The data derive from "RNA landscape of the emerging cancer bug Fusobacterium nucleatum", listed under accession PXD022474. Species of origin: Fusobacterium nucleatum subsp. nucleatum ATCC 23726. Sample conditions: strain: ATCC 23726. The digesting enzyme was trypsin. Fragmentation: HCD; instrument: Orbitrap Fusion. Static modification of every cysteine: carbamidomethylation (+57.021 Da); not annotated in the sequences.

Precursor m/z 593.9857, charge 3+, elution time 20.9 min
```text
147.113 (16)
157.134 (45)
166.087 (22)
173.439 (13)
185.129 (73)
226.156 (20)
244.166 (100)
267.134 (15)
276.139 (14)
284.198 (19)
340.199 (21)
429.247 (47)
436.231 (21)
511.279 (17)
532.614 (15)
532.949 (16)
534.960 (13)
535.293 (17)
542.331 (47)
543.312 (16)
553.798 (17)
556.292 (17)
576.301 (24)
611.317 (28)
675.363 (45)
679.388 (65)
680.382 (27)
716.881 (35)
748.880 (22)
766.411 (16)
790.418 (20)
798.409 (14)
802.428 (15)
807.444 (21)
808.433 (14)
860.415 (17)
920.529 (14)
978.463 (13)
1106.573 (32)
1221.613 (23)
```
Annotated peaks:
m/z 147.11: y1
m/z 157.13: a2
m/z 185.13: b2
m/z 226.16: y2-H2O
m/z 244.17: y2
m/z 276.14: M[Oxidation]K internal
m/z 284.20: b3
m/z 340.20: y6^2
m/z 429.25: y4
m/z 436.23: QHLG internal
m/z 532.61: y14^3
m/z 532.95: y14^3 13C
m/z 542.33: y5
m/z 553.80: y10^2
m/z 556.29: y15^3
m/z 611.32: y11^2
m/z 675.36: y12^2
m/z 679.39: y6
m/z 716.88: y13-CH4SO^2
m/z 748.88: y13^2
m/z 766.41: y14-CH4SO^2
m/z 790.42: y7-NH3
m/z 798.41: y14^2
m/z 807.44: y7
m/z 860.42: b8
m/z 920.53: y8
m/z 1106.57: y10
m/z 1221.61: y11
Proposed sequence: IAVM[Oxidation]KDGEIQHLGQPK (very high)
PTMs: oxidation on M4
Formula: C77H130N22O24S
Calculated mass: 1778.9349 Da
Mass error: +0.2 ppm
Matched intensity: 80%
Bonds covered: 13 of 15
Protein: Fe(3+) ions import ATP-binding protein FbpC (fbpC, Q8RGC8)
Location: 205-220
Organism: Fusobacterium nucleatum
Precursor neutral mass: 1778.935 Da
Stretches of unproven order: G7-E8, G13-Q14